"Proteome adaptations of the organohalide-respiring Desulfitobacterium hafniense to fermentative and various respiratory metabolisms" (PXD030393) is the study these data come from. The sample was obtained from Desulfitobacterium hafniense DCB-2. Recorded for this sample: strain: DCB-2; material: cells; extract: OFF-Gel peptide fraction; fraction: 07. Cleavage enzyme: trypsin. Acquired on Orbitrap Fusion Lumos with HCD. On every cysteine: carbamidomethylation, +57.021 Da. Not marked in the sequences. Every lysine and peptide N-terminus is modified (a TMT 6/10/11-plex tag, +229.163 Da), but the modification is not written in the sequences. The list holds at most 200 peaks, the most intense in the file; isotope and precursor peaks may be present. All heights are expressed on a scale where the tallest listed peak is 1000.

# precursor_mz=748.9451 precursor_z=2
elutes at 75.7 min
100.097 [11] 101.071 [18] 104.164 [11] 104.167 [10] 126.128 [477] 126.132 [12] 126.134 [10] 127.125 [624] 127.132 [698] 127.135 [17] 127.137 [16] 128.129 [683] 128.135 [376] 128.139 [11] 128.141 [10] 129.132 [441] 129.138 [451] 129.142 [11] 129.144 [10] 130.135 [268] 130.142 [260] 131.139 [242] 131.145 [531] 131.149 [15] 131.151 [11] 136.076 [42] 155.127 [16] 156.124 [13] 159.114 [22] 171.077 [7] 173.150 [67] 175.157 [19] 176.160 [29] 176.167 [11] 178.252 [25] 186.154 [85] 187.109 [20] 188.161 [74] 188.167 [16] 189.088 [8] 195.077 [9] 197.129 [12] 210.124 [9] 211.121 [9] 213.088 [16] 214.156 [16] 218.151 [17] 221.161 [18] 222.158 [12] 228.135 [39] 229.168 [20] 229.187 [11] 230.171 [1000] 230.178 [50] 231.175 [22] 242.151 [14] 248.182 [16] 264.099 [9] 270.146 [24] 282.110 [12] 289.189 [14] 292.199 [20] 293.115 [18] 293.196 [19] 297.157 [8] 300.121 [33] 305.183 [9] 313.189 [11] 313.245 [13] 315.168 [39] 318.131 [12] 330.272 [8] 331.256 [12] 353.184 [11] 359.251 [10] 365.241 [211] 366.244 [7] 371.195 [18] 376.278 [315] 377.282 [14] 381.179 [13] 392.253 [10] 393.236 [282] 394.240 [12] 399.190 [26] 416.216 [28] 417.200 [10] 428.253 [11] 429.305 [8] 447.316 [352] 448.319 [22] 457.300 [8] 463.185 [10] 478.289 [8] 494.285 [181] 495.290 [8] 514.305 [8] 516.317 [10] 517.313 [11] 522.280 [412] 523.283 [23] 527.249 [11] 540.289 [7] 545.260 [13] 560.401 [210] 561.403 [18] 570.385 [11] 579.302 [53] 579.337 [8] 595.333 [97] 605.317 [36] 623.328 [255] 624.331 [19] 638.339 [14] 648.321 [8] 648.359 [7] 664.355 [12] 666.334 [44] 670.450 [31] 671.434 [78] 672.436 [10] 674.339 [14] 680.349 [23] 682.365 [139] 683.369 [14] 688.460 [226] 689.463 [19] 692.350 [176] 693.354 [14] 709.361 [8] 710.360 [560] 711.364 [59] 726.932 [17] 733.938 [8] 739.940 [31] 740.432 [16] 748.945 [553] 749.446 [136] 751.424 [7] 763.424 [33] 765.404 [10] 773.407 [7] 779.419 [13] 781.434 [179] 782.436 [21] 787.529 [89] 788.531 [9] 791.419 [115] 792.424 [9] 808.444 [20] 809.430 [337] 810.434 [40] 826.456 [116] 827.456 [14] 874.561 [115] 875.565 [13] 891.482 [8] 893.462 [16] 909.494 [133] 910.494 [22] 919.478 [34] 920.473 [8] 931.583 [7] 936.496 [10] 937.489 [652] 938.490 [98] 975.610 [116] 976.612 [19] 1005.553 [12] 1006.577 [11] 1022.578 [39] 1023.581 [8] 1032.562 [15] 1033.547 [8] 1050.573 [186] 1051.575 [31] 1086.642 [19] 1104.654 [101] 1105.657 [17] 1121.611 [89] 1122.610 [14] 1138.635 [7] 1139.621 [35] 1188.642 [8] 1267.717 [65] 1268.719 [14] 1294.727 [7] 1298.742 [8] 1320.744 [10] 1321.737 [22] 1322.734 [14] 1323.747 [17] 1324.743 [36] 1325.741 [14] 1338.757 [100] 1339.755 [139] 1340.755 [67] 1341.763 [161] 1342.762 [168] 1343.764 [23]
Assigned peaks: 230.171 [tag ion], 127.132 [reporter ion], 128.129 [reporter ion], 937.489 [b(6)], 127.125 [reporter ion], 710.360 [b(4)], 748.945 [p²⁺], 131.145 [reporter ion], 126.128 [reporter ion], 129.138 [reporter ion], 129.132 [reporter ion], 522.280 [b(2)], 128.135 [reporter ion], 447.316 [y(2)], 809.430 [b(5)], 376.278 [y(1)], 393.236 [b(1)], 130.135 [reporter ion], 130.142 [reporter ion], 623.328 [b(3)], 131.139 [reporter ion], 688.460 [y(4)], 365.241 [a(1)], 560.401 [y(3)], 1050.573 [b(7)], 494.285 [a(2)], 781.434 [a(5)], 692.350 [b(4)-H2O], 682.365 [a(4)], 749.446 [p²⁺ M+1], 909.494 [a(6)], 975.610 [y(7)], 874.561 [y(6)], 791.419 [b(5)-H2O], 1104.654 [y(8)], 938.490 [b(6) M+1], 595.333 [a(3)], 1121.611 [b(8)], 787.529 [y(5)], 671.434 [y(4)-NH3], 711.364 [b(4) M+1], 136.076 [Imm-Y], 810.434 [b(5) M+1], 1022.578 [a(7)], 315.168 [int. SVQ], 228.135 [int. VQ], 605.317 [b(3)-H2O], 919.478 [b(6)-H2O], 300.121 [int. ETS-H2O], 670.450 [y(4)-H2O], 739.940 [p-H2O²⁺], 1051.575 [b(7) M+1], 416.216 [int. TSVQ], 523.283 [b(2) M+1], 231.175 [tag ion M+1], 910.494 [a(6) M+1], 159.114 [int. SV-CO], 448.319 [y(2) M+1], 782.436 [a(5) M+1], 187.109 [int. SV], 689.463 [y(4) M+1], 1086.642 [y(8)-H2O], 624.331 [b(3) M+1], 976.612 [y(7) M+1], 101.071 [Imm-Q], 561.403 [y(3) M+1], 127.135 [reporter ion], 1105.657 [y(8) M+1], 214.156 [int. QI-CO], 127.137 [reporter ion], 131.149 [reporter ion], 1032.562 [b(7)-H2O], 693.354 [b(4)-H2O M+1], 377.282 [y(1) M+1], 683.369 [a(4) M+1], 1122.610 [b(8) M+1], 242.151 [int. QI], 875.565 [y(6) M+1], 318.131 [int. ETS], 394.240 [b(1) M+1], 126.132 [reporter ion], 129.142 [reporter ion], 128.139 [reporter ion], 313.189 [int. QIA], 131.151 [reporter ion], 428.253 [int. SVQI], 129.144 [reporter ion], 126.134 [reporter ion], 359.251 [y(1)-NH3], 672.436 [y(4)-NH3 M+1], 417.200 [int. ETSV], 128.141 [reporter ion], 788.531 [y(5) M+1], 792.424 [b(5)-H2O M+1], 495.290 [a(2) M+1], 1033.547 [b(7)-NH3], 189.088 [int. TS], 1023.581 [a(7) M+1], 920.473 [b(6)-H2O M+1], 429.305 [y(2)-H2O], 297.157 [int. SVQ-H2O], 366.244 [a(1) M+1], 171.077 [int. TS-H2O]
First choice: YETSVQIAK [high]
Modified residues: only the fixed ones | Calculated monoisotopic mass: 1495.8652 Da | Precursor mass error: +7.0 ppm | Explained intensity: 85% | Taxon: Desulfitobacterium hafniense | Residues whose order the peaks leave open: none